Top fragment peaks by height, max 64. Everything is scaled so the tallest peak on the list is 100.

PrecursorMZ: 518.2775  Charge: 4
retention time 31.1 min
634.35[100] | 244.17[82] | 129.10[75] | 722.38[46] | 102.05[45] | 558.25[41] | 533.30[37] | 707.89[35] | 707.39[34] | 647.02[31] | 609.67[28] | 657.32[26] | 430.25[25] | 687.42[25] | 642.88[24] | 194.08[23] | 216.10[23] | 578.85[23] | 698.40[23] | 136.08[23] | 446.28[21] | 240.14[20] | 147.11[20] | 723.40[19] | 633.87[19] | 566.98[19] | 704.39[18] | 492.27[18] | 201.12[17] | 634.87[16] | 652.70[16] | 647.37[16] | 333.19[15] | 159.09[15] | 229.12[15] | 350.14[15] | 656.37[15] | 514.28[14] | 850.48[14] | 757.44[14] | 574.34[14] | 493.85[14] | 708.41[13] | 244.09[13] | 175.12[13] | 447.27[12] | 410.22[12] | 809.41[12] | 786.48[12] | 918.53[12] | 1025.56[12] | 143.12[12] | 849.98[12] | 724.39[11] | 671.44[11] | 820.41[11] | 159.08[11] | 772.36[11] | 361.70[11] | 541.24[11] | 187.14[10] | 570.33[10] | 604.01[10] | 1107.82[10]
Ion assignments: 147.11 [y1], 244.17 [y2], 430.25 [y3], 671.44 [y5], 578.85 [y9^2], 642.88 [y10^2], 707.39 [y11^2], 566.98 [y14^3], 609.67 [y15^3], 652.70 [y16^3], 244.09 [b2], 558.25 [b5], 657.32 [b6], 129.10 [y1-H2O], 570.33 [y9-NH3^2], 633.87 [y10-H2O^2], 634.35 [y10-NH3^2], 541.24 [b5-NH3], 216.10 [a2], 102.05 [imm(E)], 159.09 [imm(W)], 707.89 [y11^2 isotope]
Suggested sequence: NEKGEVEQEKLDKIWPK, probability 0.99
Chemical formula: C92H148N24O30; Theoretical neutral mass: 2069.0793 Da; Matched intensity: 50%; Protein match: Plasma membrane calcium-transporting ATPase 4 (ATP2B4, P23634); Protein's organism: Homo sapiens; Residues the ladder does not order: G4-E5, E9-D12, K13-I14

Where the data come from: Biological source: Homo sapiens. The proteins had been digested by trypsin. The fragments were produced by HCD.